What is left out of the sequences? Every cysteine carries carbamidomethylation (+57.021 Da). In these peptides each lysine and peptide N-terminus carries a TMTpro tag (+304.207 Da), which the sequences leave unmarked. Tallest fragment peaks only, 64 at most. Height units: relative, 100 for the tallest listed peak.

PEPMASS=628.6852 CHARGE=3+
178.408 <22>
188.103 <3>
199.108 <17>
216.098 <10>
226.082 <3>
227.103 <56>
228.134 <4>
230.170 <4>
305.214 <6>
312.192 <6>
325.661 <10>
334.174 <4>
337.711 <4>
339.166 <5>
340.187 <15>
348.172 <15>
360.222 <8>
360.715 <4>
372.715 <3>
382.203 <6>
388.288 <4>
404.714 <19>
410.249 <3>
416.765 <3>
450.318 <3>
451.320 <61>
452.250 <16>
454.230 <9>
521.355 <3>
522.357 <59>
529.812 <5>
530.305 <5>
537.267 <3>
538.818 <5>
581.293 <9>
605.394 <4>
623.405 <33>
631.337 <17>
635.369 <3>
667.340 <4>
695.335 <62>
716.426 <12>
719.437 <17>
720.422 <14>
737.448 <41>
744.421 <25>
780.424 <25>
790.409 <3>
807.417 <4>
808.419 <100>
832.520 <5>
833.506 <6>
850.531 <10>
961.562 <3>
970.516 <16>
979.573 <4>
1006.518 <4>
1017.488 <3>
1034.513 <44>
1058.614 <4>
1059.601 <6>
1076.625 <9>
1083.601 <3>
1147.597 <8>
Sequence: M(ox)ENLPEINTAK
Estimated confidence: very strong
Monoisotopic mass: 1883.0319 Da; Error: +1.0 ppm; Intensity explained: 85%; Bonds covered: 10 of 10; From protein: Disks large-associated protein 5 (DLGAP5, Q15398); Order taken from the database: none
Ion assignments: 188.103: internal NT-28 | 199.108: internal PE-28 | 216.098: internal NT | 227.103: internal PE | 228.134: internal NL | 305.214: cleaved tag | 340.187: internal LPE | 360.222: y4-18^2 | 360.715: y4-17^2 | 416.765: y5-18^2 | 451.320: y1 | 452.250: b1 | 454.230: internal ENLP | 522.357: y2 | 529.812: y7-18^2 | 530.305: y7-17^2 | 538.818: y7^2 | 581.293: b2 | 605.394: y3-18 | 623.405: y3 | 631.337: b3-64 | 667.340: a3 | 695.335: b3 | 719.437: y4-18 | 720.422: y4-17 | 737.448: y4 | 744.421: b4-64 | 780.424: a4 | 790.409: b4-18 | 808.419: b4 | 832.520: y5-18 | 833.506: y5-17 | 850.531: y5 | 961.562: y6-18 | 970.516: b6-64 | 979.573: y6 | 1006.518: a6 | 1017.488: b6-17 | 1034.513: b6 | 1058.614: y7-18 | 1059.601: y7-17 | 1076.625: y7 | 1083.601: b7-64 | 1147.597: b7

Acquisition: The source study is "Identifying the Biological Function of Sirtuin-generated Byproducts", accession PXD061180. The sample is from Homo sapiens. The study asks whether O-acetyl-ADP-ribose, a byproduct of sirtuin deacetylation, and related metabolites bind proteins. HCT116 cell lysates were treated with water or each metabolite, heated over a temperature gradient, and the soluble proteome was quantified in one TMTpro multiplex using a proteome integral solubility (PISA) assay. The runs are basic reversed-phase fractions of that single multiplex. Sample details: strain: HCT116; material: cell lysate; extract: soluble fraction after 48-58 °C heat gradient; multiplexed treatments: water control, O-acetyl-ADP-ribose, ADP-ribose, nicotinamide, NAD, AMP (1 mM each). Proteolytic enzyme: trypsin. Data were collected with HCD fragmentation on Orbitrap Fusion Lumos.